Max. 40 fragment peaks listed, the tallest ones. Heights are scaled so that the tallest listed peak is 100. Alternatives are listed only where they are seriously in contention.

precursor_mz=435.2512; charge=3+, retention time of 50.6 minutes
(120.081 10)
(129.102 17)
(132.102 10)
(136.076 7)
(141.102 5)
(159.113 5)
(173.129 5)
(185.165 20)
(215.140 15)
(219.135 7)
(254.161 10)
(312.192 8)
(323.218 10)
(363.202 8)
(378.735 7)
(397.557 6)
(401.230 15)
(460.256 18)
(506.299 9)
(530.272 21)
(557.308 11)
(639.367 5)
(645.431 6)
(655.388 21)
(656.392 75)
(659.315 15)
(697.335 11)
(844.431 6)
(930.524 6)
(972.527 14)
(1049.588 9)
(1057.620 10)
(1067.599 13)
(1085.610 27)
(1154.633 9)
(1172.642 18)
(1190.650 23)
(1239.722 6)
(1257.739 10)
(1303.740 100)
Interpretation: RPFEEGKKISL, confident
Formula: C59H98N16O17
Calculated monoisotopic mass: 1302.7296 Da
Matched intensity: 51%
Neutral mass: 1302.732 Da
Residues the ladder does not order: R1-P2, G6-K7
Matched peaks: immonium F = 120.081; y1 = 132.102; y2 = 219.135; b2 = 254.161; y6^2 = 323.218; y7-H2O^2 = 378.735; b3 = 401.230; b4 = 530.272; y6 = 645.431; b5 = 659.315; b7 = 844.431; b8 = 972.527; a9 = 1057.620; b9-H2O = 1067.599; b9 = 1085.610; b10-H2O = 1154.633; b10 = 1172.642; p = 1303.740

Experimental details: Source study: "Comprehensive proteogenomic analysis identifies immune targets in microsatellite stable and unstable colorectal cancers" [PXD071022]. The sample was prepared from Homo sapiens. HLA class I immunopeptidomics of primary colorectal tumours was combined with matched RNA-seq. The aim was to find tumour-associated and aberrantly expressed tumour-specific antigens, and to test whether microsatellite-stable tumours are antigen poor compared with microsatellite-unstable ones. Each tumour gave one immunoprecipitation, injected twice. Recorded for this sample: material: primary tumor tissue (colon); clinical group: colorectal adenocarcinoma; extract: HLA class I peptides (W6/32 immunoprecipitation). Enzyme field: none; sample not digested. Instrument: Orbitrap Ascend.